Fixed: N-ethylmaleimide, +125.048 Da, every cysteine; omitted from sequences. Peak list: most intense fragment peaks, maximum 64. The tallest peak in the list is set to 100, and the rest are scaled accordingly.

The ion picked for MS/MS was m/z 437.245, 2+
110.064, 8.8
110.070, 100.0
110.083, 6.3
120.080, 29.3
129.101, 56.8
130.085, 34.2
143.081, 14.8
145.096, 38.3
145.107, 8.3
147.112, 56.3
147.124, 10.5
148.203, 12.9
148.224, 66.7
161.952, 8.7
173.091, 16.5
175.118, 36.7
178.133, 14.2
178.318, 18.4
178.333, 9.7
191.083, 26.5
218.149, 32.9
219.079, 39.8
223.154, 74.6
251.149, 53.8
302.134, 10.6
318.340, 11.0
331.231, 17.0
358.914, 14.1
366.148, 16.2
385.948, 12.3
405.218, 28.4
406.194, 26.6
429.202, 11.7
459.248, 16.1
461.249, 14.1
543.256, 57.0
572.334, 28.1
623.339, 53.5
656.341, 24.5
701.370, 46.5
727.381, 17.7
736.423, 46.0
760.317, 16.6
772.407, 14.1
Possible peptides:
1) HIYEIAK [high, 90%]
Elemental formula: C41H64N10O11
Monoisotopic mass: 872.4756 Da
Explained intensity: 52%
Bond coverage: 5 of 6
Neutral mass: 872.475 Da
Marked peaks: y1 +K at 147.112 | y2 +A at 218.149 | y3 +I at 331.231 | y5 +YE at 623.339 | y6 +I at 736.423 | b2 +HI at 251.149 | b4 +YE at 543.256 | b5 +I at 656.341 | b6 +A at 727.381 | y1-H2O at 129.101 | y1-NH3 at 130.085 | a2 at 223.154 | int. IYE at 406.194 | imm(H) at 110.070

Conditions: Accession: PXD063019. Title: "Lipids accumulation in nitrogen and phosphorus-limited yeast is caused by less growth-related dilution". Organisms in this study: Yarrowia lipolytica and Rhodotorula toruloides. The sample: strain: IFO0880; material: cells; method: label-free data-dependent acquisition, Orbitrap Fusion Lumos. enzyme=trypsin. Precursors were fragmented using HCD.